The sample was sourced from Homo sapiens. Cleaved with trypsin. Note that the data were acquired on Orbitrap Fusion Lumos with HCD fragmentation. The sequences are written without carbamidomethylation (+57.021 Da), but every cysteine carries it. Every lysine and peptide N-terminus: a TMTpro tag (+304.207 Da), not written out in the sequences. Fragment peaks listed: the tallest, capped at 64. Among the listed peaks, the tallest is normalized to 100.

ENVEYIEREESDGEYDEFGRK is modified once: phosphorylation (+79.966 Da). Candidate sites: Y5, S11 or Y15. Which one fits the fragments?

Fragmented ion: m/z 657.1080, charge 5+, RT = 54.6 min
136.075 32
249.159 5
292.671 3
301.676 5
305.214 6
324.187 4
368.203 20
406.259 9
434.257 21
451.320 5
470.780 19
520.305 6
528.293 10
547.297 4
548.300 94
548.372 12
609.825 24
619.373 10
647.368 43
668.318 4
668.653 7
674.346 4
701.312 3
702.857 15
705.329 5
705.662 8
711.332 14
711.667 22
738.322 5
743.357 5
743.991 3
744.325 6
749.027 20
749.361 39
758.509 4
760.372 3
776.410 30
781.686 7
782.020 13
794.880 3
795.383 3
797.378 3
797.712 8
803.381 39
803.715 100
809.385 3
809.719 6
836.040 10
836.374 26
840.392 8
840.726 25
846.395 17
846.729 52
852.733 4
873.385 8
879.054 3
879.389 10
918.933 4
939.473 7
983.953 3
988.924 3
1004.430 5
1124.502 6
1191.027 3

S11, not Y15, is consistent with y7 2+ at 609.825, y8 2+ at 674.346 and y9 2+ at 702.857. The ions y15 3+ at 743.991, y16 3+ at 781.686 and b5 at 939.473 fit S11 and not Y5. The modification is located at S11, i.e. ENVEYIEREES(ph)DGEYDEFGRK.

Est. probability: 99%
Ion assignments: immonium Y at 136.08 | whole tag at 305.21 | y4 2+ at 406.26 | b1 at 434.26 | y1 at 451.32 | y5 2+ at 470.78 | a2 at 520.31 | y6 2+ at 528.29 | b2 at 548.30 | y7 2+ at 609.83 | a3 at 619.37 | b3 at 647.37 | y8 2+ at 674.35 | y9 2+ at 702.86 | y15 3+ at 743.99 | y15 3+ 13C at 744.33 | y10 2+ at 760.37 | b4 at 776.41 | y16 3+ at 781.69 | y16 3+ 13C at 782.02 | y11-H3PO4 2+ at 794.88 | y11-H3PO4 2+ 13C at 795.38 | y17 3+ at 836.04 | y17 3+ 13C at 836.37 | b11-NH3 2+ at 873.39 | y18 3+ at 879.05 | y18 3+ 13C at 879.39 | b13-H3PO4 2+ at 918.93 | b5 at 939.47